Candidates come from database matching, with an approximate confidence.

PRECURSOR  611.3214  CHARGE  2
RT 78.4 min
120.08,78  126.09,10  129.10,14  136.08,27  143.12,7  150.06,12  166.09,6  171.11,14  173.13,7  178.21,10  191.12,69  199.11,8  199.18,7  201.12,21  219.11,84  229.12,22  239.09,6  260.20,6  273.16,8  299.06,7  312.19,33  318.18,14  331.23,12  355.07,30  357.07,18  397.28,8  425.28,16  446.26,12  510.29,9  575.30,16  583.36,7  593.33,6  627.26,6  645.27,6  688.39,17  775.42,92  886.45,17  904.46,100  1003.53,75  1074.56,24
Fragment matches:
ion	m/z
y2	260.20
y3	331.23
y4	446.26
y5	575.30
y6	688.39
y7	775.42
y8	904.46
y9	1003.53
y10	1074.56
b2	219.11
b3	318.18
y1-H2O	129.10
y8-H2O	886.45
a2	191.12
internal AV-CO	143.12
internal AV	171.11
internal SI-CO	173.13
internal SI	201.12
internal VE	229.12
immonium F	120.08
Putative IDs:
1. FAVESIEDALK	confident
Mods: none
Elemental formula: C55H88N12O19
Calculated mass: 1220.6289 Da
Precursor mass error: -0.5 ppm
Intensity explained: 75%
Cleavages seen: 9 of 10
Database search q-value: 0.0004
Protein's organism: Homo sapiens
Order taken from the database: L10-K11

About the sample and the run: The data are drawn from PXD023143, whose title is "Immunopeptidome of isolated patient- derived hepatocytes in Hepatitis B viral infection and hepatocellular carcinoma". organism=Homo sapiens. Sample details: extract: HLA-I bound peptides (immunoprecipitation). The peptides were measured without protease digestion. Setup: Orbitrap Fusion Lumos, HCD.